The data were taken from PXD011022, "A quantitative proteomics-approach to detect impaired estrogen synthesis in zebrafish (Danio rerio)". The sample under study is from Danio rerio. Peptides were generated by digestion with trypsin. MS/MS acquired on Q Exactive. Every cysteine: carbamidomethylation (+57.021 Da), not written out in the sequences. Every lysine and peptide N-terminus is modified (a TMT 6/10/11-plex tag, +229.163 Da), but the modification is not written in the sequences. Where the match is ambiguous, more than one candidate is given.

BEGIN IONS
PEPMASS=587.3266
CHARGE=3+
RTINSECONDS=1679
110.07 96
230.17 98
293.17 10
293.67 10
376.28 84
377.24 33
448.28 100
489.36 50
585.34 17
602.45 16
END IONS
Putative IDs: {"FAHTNNEDLLK": "very high"}
PTMs: only the fixed ones
Formula: C73[13C]8H128N18[15N]2O23
Calculated monoisotopic mass: 1758.9670 Da
Precursor error: -5.1 ppm
Share of listed intensity explained: 98%
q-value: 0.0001
Protein: Protein disulfide-isomerase (pdia3, A0A8M1NXI0)
Location: 174-184
Taxon: Danio rerio
Measured neutral mass: 1758.958 Da
Stretches of unproven order: T4-D8
Annotation: {"110.07": "immonium H", "230.17": "intact tag", "293.17": "b3++", "376.28": "y1", "377.24": "b1", "448.28": "b2", "489.36": "y2", "585.34": "b3", "602.45": "y3"}